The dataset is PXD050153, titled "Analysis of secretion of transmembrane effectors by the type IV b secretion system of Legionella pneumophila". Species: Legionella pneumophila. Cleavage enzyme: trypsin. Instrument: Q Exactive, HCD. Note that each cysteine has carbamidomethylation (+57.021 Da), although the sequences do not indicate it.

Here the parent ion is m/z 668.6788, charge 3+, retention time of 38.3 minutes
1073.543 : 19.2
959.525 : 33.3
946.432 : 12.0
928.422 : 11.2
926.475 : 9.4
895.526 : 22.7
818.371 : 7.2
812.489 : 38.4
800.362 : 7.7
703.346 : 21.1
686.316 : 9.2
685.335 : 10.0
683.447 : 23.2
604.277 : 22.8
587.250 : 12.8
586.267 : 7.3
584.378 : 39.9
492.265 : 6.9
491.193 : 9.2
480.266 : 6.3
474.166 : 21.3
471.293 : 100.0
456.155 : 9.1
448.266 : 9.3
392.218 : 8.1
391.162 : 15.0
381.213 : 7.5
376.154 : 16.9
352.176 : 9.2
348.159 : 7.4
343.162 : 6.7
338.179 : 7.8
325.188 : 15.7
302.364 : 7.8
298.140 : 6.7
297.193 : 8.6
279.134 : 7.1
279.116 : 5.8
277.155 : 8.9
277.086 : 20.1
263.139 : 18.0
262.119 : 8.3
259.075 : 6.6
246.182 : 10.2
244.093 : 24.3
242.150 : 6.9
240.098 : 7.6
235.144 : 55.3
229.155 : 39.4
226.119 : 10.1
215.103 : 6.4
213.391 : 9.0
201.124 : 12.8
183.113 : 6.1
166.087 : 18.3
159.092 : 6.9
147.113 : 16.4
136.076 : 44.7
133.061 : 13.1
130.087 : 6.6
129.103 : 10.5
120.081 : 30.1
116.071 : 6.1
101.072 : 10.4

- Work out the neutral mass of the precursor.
  2003.015 Da, which is the difference m/z − 1.00728 multiplied by 3.

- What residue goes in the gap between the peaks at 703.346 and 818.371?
  The residue matching the gap of 115.025 is aspartate (D), residue mass 115.027.

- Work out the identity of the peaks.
  147.113 [y1]; 246.182 [y2]; 471.293 [y5]; 584.378 [y6]; 683.447 [y7]; 812.489 [y8]; 959.525 [y9]; 480.266 [y9^2+]; 491.193 [b4]; 604.277 [b5]; 703.346 [b6]; 818.371 [b7]; 946.432 [b8]; 129.103 [y1-18]; 130.087 [y1-17]; 229.155 [y2-17]; 895.526 [y9-64]; 448.266 [y9-64^2+]; 240.098 [b2-17]; 474.166 [b4-17]; 586.267 [b5-18]; 587.250 [b5-17]; 685.335 [b6-18]; 686.316 [b6-17]; 800.362 [b7-18]; 928.422 [b8-18]; 101.072 [a1]; 215.103 [internal VD]; 226.119 [internal PGA]; 244.093 [internal DQ]; 259.075 [internal M[Oxidation]E-18]; 277.086 [internal M[Oxidation]E]; 325.188 [internal PGAV]; 343.162 [internal VDQ]; 348.159 [internal SM[Oxidation]L]; 376.154 [internal VM[Oxidation]E]

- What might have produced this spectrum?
  QQSM[Oxidation]LVDQVM[Oxidation]EVLPGAVK
Confidence: confident
Alternatives: none

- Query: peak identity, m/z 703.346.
  That peak, m/z 703.346, is b6: the first 6 residues (QQSMLV), charge 1+.

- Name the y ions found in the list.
  y1, y2, y5, y6, y7, y8 and y9.

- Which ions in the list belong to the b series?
  b4, b5, b6, b7 and b8.

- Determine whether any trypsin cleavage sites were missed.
  None present.